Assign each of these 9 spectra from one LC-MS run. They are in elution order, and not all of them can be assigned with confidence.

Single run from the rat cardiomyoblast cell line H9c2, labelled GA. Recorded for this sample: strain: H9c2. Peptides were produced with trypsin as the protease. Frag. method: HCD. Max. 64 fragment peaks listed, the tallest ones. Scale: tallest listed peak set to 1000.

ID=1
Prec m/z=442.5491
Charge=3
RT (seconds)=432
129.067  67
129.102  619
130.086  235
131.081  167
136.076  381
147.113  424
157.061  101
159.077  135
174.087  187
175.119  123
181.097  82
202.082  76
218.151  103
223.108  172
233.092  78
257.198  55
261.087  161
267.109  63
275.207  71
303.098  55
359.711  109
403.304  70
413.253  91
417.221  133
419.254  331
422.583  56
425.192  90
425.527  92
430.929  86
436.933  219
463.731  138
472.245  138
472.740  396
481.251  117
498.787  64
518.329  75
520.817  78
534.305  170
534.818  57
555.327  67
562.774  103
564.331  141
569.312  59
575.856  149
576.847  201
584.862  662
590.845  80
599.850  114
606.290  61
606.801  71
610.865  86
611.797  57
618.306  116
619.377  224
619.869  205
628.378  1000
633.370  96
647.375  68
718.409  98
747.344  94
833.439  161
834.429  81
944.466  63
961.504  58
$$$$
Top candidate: NSYQDAEDKKK
Posterior probability: 0.99
Intensity explained: 37%; Bond coverage: 10 of 10; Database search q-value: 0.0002
Peak labels: 147.113 -> y1; 275.207 -> y2; 403.304 -> y3; 518.329 -> y4; 647.375 -> y5; 718.409 -> y6; 359.711 -> y6++; 833.439 -> y7; 417.221 -> y7++; 961.504 -> y8; 481.251 -> y8++; 562.774 -> y9++; 606.290 -> y10++; 202.082 -> b2; 129.102 -> y1-H2O; 130.086 -> y1-NH3; 257.198 -> y2-H2O; 944.466 -> y8-NH3; 472.245 -> y8-H2O++; 472.740 -> y8-NH3++; 174.087 -> a2; 136.076 -> immonium Y

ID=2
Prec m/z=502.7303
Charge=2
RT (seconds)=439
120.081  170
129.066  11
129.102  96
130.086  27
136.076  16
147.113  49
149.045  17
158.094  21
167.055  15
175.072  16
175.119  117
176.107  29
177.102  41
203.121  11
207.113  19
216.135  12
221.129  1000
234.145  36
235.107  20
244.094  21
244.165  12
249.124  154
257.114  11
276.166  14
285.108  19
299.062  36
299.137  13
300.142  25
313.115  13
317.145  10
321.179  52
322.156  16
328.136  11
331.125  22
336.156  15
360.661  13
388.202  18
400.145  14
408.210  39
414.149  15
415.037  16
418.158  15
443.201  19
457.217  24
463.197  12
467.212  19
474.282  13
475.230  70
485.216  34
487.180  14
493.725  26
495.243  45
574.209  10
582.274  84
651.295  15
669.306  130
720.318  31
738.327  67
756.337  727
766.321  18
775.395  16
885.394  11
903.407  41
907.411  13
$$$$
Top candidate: TFSSSSSSSK
Posterior probability: 0.99
Intensity explained: 77%; Bond coverage: 9 of 9; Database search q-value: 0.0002
Peak labels: 147.113 -> y1; 234.145 -> y2; 321.179 -> y3; 408.210 -> y4; 495.243 -> y5; 582.274 -> y6; 669.306 -> y7; 756.337 -> y8; 903.407 -> y9; 249.124 -> b2; 336.156 -> b3; 129.102 -> y1-H2O; 130.086 -> y1-NH3; 216.135 -> y2-H2O; 651.295 -> y7-H2O; 738.327 -> y8-H2O; 885.394 -> y9-H2O; 443.201 -> y9-H2O++; 221.129 -> a2; 493.725 -> precursor-H2O++; 175.072 -> int(SS); 207.113 -> int(FS-CO); 235.107 -> int(FS); 120.081 -> immonium F

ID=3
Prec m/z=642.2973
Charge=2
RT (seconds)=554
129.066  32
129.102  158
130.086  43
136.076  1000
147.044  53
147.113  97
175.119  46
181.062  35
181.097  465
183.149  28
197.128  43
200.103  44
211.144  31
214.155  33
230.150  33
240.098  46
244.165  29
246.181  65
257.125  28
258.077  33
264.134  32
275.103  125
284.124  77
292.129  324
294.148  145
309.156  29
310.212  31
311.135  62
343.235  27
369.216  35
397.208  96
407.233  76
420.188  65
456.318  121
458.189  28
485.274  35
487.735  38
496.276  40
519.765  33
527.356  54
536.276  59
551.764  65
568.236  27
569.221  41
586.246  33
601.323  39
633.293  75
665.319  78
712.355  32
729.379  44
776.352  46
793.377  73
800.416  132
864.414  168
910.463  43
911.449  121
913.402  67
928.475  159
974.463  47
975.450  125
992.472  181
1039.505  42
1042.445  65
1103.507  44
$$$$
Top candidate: YQQAQEEIM[Oxidation]K
Posterior probability: 0.99
Intensity explained: 64%; Bond coverage: 8 of 9; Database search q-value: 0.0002
Peak labels: 147.113 -> y1; 294.148 -> y2; 407.233 -> y3; 536.276 -> y4; 665.319 -> y5; 793.377 -> y6; 864.414 -> y7; 992.472 -> y8; 292.129 -> b2; 420.188 -> b3; 129.102 -> y1-H2O; 130.086 -> y1-NH3; 230.150 -> y2-CH4SO; 343.235 -> y3-CH4SO; 601.323 -> y5-CH4SO; 729.379 -> y6-CH4SO; 776.352 -> y6-NH3; 800.416 -> y7-CH4SO; 928.475 -> y8-CH4SO; 974.463 -> y8-H2O; 975.450 -> y8-NH3; 487.735 -> y8-H2O++; 1103.507 -> y9-NH3; 551.764 -> y9-H2O++; 275.103 -> b2-NH3; 264.134 -> a2; 633.293 -> precursor-H2O++; 200.103 -> int(QA); 257.125 -> int(QQ); 458.189 -> int(AQEE); 136.076 -> immonium Y

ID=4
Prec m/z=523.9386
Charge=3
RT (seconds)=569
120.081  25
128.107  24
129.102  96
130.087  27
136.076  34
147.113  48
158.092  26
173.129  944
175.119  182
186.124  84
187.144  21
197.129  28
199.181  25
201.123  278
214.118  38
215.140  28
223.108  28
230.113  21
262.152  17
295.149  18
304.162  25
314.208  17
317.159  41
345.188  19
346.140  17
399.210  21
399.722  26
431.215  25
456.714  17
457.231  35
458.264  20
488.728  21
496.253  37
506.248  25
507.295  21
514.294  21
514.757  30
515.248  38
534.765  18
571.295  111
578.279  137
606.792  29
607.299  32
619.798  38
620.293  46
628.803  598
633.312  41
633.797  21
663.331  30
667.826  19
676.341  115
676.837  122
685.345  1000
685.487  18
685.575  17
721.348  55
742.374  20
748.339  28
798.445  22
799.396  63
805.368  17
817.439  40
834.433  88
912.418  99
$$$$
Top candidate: SLLTSRPEDATHSR
Posterior probability: 0.99
Intensity explained: 74%; Bond coverage: 9 of 13; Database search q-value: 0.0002
Peak labels: 175.119 -> y1; 262.152 -> y2; 399.210 -> y3; 571.295 -> y5; 912.418 -> y8; 456.714 -> y8++; 534.765 -> y9++; 578.279 -> y10++; 628.803 -> y11++; 685.345 -> y12++; 457.231 -> y12+++; 201.123 -> b2; 314.208 -> b3; 158.092 -> y1-NH3; 619.798 -> y11-H2O++; 620.293 -> y11-NH3++; 676.341 -> y12-H2O++; 676.837 -> y12-NH3++; 173.129 -> a2; 187.144 -> int(LT-CO); 197.129 -> int(LT-H2O); 215.140 -> int(LT); 345.188 -> int(TSR)

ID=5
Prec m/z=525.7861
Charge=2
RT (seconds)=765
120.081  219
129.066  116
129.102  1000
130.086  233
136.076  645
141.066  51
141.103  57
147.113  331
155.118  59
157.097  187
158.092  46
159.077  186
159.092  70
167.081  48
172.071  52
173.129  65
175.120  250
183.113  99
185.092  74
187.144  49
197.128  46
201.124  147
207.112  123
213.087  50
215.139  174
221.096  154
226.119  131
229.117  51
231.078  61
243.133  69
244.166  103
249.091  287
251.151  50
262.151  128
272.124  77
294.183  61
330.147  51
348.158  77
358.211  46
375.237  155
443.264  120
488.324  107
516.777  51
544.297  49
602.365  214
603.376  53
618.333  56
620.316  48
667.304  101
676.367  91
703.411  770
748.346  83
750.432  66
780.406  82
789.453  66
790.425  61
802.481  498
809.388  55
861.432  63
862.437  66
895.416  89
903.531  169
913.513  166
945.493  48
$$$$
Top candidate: M[Oxidation]TVTNLLSR
Posterior probability: 0.99
Intensity explained: 36%; Bond coverage: 8 of 8; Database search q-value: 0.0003
Peak labels: 175.120 -> y1; 262.151 -> y2; 375.237 -> y3; 488.324 -> y4; 602.365 -> y5; 703.411 -> y6; 802.481 -> y7; 903.531 -> y8; 249.091 -> b2; 348.158 -> b3; 158.092 -> y1-NH3; 358.211 -> y3-NH3; 443.264 -> y8-H2O++; 185.092 -> b2-CH4SO; 231.078 -> b2-H2O; 330.147 -> b3-H2O; 221.096 -> a2; 516.777 -> precursor-H2O++

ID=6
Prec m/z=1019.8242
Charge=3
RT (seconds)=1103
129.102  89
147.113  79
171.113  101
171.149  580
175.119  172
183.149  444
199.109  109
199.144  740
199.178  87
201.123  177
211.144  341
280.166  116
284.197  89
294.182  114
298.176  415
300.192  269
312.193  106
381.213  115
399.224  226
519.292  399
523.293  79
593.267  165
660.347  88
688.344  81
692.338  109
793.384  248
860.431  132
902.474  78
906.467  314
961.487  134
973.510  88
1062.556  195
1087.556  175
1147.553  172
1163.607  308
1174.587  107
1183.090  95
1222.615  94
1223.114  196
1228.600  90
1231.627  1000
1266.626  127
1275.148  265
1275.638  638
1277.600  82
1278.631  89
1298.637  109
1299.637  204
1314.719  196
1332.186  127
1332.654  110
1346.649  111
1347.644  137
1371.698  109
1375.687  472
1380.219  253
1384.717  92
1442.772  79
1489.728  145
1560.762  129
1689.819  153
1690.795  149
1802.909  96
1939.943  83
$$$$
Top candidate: EVGVDVNFPNVEANVQAGAGEGELEESAVK
Posterior probability: 0.60
Peak labels: 147.113 -> y1; 961.487 -> y9; 1147.553 -> y11; 1346.649 -> y14; 860.431 -> b8; 1299.637 -> b12; 129.102 -> y1-H2O; 300.192 -> y3-NH3; 201.123 -> a2; 1347.644 -> y14 isotope

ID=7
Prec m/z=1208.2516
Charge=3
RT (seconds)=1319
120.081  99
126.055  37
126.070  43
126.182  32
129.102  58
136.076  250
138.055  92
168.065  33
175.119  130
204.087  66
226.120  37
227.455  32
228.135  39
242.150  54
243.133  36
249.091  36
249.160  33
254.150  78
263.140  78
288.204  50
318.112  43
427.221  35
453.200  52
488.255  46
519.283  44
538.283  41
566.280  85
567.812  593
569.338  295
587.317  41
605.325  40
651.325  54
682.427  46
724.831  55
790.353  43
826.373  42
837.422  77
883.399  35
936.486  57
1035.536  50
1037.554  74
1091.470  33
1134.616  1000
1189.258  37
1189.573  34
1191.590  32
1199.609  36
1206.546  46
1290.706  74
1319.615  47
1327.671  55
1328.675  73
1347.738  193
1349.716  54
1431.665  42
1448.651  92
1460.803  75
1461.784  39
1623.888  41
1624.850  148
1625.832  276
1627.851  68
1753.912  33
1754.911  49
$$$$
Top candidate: ATVFSVDQDNELEMADAYYLGGVPPEELPPSLR
Posterior probability: 0.90
Intensity explained: 63%; Bond coverage: 14 of 32; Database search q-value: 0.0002
Peak labels: 175.119 -> y1; 288.204 -> y2; 569.338 -> y5; 682.427 -> y6; 1037.554 -> y9; 519.283 -> y9++; 1134.616 -> y10; 567.812 -> y10++; 1290.706 -> y12; 1347.738 -> y13; 1460.803 -> y14; 1623.888 -> y15; 605.325 -> b6; 1206.546 -> b11; 1319.615 -> b12; 1448.651 -> b13; 228.135 -> y4-NH3++; 254.150 -> b3-H2O; 488.255 -> b5-H2O; 587.317 -> b6-H2O; 243.133 -> int(EL); 318.112 -> int(MAD); 453.200 -> int(PPEE); 566.280 -> int(PPEEL); 120.081 -> immonium F; 136.076 -> immonium Y

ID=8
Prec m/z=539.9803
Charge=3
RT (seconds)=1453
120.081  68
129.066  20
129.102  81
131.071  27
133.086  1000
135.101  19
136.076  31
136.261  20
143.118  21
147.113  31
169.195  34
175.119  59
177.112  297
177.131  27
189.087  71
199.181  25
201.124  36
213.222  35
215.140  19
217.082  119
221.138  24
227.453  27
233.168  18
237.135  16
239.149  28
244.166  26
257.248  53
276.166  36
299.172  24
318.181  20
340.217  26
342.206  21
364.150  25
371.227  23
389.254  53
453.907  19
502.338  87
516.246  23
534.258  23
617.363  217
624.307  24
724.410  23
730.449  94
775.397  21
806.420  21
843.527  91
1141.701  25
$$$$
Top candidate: SEFIGLQLLDILTR
Posterior probability: 0.99
Intensity explained: 34%; Bond coverage: 11 of 13; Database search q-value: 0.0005
Peak labels: 175.119 -> y1; 276.166 -> y2; 389.254 -> y3; 502.338 -> y4; 617.363 -> y5; 730.449 -> y6; 843.527 -> y7; 1141.701 -> y10; 217.082 -> b2; 364.150 -> b3; 534.258 -> b5; 775.397 -> b7; 516.246 -> b5-H2O; 189.087 -> a2; 299.172 -> int(GLQ); 318.181 -> int(FIG); 342.206 -> int(LLD); 120.081 -> immonium F

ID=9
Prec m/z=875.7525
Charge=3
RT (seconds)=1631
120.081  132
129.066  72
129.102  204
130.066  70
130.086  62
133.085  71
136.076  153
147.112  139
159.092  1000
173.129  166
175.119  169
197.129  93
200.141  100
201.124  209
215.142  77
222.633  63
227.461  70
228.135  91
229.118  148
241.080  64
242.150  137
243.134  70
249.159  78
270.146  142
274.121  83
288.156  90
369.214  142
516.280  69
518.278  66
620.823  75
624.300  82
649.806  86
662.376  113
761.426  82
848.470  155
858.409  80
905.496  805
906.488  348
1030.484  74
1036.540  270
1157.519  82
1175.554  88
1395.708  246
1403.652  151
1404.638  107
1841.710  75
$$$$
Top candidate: SLSVQDGLDEMLDWMGSVESSLVK
Posterior probability: 0.90
Intensity explained: 61%; Bond coverage: 9 of 23; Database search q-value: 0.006
Peak labels: 147.112 -> y1; 662.376 -> y6; 761.426 -> y7; 848.470 -> y8; 905.496 -> y9; 1036.540 -> y10; 201.124 -> b2; 288.156 -> b3; 1403.652 -> b13; 129.102 -> y1-H2O; 130.086 -> y1-NH3; 215.142 -> y4-NH3++; 270.146 -> b3-H2O; 369.214 -> b4-H2O; 1157.519 -> b11-H2O; 173.129 -> a2; 200.141 -> int(VQ-CO); 228.135 -> int(VQ); 229.118 -> int(LD); 159.092 -> immonium W